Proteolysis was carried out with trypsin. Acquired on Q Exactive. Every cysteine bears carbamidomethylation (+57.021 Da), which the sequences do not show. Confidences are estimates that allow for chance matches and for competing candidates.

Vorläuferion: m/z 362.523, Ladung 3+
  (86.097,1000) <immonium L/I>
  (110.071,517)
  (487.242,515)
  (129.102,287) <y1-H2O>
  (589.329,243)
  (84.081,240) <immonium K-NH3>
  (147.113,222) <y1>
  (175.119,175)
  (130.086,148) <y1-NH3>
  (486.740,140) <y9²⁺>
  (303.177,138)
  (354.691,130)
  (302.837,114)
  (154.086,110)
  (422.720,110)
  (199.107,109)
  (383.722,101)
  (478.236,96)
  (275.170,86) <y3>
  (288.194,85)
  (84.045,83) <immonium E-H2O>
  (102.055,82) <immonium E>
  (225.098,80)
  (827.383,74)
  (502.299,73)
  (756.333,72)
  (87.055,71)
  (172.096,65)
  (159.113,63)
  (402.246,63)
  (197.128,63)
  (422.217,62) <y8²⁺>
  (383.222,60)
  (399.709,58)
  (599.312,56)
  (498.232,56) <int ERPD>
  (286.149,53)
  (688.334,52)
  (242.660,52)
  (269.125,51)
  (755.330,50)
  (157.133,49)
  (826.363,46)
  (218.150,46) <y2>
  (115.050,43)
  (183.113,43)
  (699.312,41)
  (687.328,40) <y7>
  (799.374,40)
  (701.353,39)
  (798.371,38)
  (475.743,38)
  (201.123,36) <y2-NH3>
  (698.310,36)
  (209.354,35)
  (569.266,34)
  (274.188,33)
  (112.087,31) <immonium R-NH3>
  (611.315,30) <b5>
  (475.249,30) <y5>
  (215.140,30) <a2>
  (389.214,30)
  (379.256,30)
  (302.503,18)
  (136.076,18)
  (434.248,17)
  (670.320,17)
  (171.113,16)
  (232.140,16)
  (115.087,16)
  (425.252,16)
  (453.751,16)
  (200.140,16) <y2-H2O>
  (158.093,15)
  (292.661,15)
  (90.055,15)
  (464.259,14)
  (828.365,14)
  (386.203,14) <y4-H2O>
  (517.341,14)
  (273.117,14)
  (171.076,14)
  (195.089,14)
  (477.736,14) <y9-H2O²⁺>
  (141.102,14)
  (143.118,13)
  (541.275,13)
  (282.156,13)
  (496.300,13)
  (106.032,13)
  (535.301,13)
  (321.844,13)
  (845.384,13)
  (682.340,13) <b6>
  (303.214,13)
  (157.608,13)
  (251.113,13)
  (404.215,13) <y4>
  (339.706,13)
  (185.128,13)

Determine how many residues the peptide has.
10 residues long.

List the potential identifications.
IERPDAEGAK
Probability correct: 0.99

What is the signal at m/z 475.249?
The ion observed at m/z 475.249 is y5. It represents the last 5 residues (AEGAK), charge 1+.